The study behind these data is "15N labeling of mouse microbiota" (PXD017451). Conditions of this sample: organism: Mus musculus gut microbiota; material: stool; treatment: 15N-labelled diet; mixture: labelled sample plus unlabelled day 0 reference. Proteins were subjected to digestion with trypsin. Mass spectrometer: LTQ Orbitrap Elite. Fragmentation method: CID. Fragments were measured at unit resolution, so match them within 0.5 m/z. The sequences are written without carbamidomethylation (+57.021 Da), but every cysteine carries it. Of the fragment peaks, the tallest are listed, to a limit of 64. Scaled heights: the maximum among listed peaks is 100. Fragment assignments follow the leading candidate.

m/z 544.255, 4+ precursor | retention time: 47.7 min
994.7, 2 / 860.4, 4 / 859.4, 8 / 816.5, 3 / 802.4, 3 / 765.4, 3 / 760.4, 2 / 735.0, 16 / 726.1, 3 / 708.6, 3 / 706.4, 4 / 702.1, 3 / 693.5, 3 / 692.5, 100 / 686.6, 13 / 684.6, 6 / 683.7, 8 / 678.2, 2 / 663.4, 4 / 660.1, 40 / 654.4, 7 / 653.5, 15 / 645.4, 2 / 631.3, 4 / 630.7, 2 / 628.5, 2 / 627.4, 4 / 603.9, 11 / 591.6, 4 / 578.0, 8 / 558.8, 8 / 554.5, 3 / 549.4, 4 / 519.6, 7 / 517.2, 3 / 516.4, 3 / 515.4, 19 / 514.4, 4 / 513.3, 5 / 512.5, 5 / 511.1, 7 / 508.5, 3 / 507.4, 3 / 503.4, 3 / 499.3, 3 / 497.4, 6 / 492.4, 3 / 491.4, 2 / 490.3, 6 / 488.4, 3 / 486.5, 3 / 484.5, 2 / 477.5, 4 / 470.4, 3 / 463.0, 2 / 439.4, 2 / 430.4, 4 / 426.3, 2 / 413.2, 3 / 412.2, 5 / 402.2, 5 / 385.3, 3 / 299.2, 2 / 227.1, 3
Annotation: y3 = 402.2, y5 = 645.4, y10++ = 603.9, y11++ = 653.5, y12++ = 735.0, b7 = 706.4, y4-H2O = 513.3, a6 = 515.4
Proposed sequence: VPSGTTYYVVNPDNNENLR + a sodium ion in place of a proton (+21.982 Da) (site open) [40%] / anything else [60%]
Observed mass: 2172.991 Da